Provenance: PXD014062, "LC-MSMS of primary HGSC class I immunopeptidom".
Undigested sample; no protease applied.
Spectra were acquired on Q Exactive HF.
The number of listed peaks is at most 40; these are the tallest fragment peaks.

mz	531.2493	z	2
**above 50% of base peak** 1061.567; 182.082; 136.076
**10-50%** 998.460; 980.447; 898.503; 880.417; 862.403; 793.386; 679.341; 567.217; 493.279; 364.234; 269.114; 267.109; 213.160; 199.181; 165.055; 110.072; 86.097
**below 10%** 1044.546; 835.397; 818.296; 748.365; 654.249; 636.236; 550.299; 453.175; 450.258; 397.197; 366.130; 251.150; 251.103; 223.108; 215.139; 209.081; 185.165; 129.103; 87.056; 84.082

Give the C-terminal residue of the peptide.
Y, that is, tyrosine.

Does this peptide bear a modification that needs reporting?
No modification to report.

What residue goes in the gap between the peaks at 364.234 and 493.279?
The gap comes to 129.045. The residue that fits is glutamate (E), residue mass 129.043.

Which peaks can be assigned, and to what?
m/z 182.08: y1
m/z 136.08: imm Y
m/z 86.10: imm L/I
m/z 269.11: y2
m/z 679.34: b6
m/z 793.39: b7
m/z 364.23: b3
m/z 110.07: imm H
m/z 880.42: b8
m/z 199.18: a2
m/z 267.11: int HE
m/z 862.40: b8-18
m/z 493.28: b4
m/z 251.10: y2-18
m/z 453.18: int HEGE
m/z 87.06: imm N
m/z 550.30: b5
m/z 818.30: y7-17
m/z 366.13: y3-17
m/z 397.20: b7^2+
m/z 251.15: int IH

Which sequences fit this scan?
LIHEGENSY
Chance of being right: 99%

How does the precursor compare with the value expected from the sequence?
The mass error is +1.4 ppm, as the calculated m/z is 531.2485.